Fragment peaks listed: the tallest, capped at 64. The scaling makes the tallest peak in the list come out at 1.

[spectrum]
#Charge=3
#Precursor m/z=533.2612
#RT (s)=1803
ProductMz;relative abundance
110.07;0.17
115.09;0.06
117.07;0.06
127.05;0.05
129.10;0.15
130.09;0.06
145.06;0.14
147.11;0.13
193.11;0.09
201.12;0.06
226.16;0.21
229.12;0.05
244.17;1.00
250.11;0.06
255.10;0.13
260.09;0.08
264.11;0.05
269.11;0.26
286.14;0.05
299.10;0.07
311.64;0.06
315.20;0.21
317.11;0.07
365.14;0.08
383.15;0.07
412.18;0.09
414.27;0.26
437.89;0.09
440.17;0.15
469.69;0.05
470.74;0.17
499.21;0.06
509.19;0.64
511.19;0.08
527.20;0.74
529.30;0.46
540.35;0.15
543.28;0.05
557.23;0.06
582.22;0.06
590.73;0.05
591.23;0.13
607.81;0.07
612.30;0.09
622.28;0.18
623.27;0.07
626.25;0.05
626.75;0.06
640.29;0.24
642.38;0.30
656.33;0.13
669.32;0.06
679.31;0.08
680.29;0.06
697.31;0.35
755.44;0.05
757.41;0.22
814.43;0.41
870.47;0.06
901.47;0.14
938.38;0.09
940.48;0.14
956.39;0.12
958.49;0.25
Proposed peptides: {"HMNGSLGSGDIDGLPK": "99%"}
Modified residues: none | Formula: C66H108N20O24S | Calculated monoisotopic mass: 1596.7566 Da | Precursor error: +3.2 ppm | Matched intensity: 85% | Backbone bonds with an ion: 13 of 15 | Protein match: Single-stranded DNA-binding protein 3 (SSBP3, Q9BWW4) | Position in protein: 330-345 | Taxon: Homo sapiens | Residues whose order the peaks leave open: H1-M2, G13-L14
Identified fragments: 110.07 imm(H); 117.07 GS-CO internal; 127.05 GS-H2O internal; 129.10 y(1)-H2O+; 130.09 y(1)-NH3+; 145.06 GS internal; 147.11 y(1)+; 201.12 SL internal; 226.16 y(2)-H2O+; 229.12 DI internal; 244.17 y(2)+; 255.10 b(5)-H2O++; 260.09 SGD internal; 264.11 b(5)++; 269.11 b(2)+; 286.14 GDI internal; 311.64 b(6)-H2O++; 317.11 GSGD internal; 365.14 b(3)-H2O+; 383.15 b(3)+; 412.18 b(9)-H2O++; 414.27 y(4)+; 440.17 b(4)+; 469.69 b(10)-H2O++; 470.74 y(10)-H2O++; 499.21 a(5)+; 509.19 b(5)-H2O+; 527.20 b(5)+; 529.30 y(5)+; 612.30 a(6)+; 622.28 b(6)-H2O+; 640.29 b(6)+; 642.38 y(6)+; 656.33 y(14)-H2O++; 669.32 a(7)+; 679.31 b(7)-H2O+; 680.29 b(7)-NH3+; 697.31 b(7)+; 757.41 y(7)+; 814.43 y(8)+; 901.47 y(9)+; 938.38 b(10)-H2O+; 940.48 y(10)-H2O+; 956.39 b(10)+; 958.49 y(10)+

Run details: The sample under study is from Homo sapiens. Dissociation method: HCD.